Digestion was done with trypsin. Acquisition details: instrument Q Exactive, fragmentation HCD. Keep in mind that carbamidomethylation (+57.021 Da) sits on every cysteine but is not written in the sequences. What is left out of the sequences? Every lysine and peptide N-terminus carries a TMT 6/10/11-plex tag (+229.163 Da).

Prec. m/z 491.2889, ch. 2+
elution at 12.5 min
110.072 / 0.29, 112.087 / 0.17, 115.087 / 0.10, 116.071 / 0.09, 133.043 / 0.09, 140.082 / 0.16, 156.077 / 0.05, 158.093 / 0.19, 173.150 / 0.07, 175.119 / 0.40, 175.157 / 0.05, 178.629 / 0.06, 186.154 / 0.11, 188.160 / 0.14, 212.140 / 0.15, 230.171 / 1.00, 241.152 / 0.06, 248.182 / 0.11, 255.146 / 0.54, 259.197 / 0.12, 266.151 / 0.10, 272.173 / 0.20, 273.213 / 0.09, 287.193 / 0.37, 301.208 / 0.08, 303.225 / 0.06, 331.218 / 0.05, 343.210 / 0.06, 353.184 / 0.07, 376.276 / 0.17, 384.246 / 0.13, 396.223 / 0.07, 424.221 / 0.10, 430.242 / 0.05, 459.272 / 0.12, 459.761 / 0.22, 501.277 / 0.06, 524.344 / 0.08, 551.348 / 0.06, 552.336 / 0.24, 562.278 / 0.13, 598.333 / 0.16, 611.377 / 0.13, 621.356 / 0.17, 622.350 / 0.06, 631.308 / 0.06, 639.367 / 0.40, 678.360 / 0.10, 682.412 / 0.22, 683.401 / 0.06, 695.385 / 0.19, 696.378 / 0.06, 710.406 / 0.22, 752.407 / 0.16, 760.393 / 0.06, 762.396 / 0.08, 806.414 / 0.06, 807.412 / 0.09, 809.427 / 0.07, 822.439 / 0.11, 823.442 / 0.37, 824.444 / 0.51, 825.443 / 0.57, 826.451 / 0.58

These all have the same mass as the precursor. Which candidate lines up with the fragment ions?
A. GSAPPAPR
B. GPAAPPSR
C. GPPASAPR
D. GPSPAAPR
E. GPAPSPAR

Answer: C
Matched fragment ions of the b and y series: 7 for A, 5 for B, 12 for C, 9 for D and 9 for E.

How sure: 0.99
Identified fragments: 175.119 [y1 +R]; 272.173 [y2 +P]; 343.210 [y3 +A]; 430.242 [y4 +S]; 501.277 [y5 +A]; 598.333 [y6 +P]; 695.385 [y7 +P]; 287.193 [b1 +G]; 384.246 [b2 +P]; 552.336 [b4 +PA]; 639.367 [b5 +S]; 710.406 [b6 +A]; 158.093 [y1-NH3]; 255.146 [y2-NH3]; 678.360 [y7-NH3]; 621.356 [b5-H2O]; 259.197 [a1]; 524.344 [a4]; 611.377 [a5]; 682.412 [a6]; 266.151 [int(PPA)]; 353.184 [int(PPAS)]; 424.221 [int(PPASA)]; 112.087 [imm. R-NH3]; 230.171 [intact tag]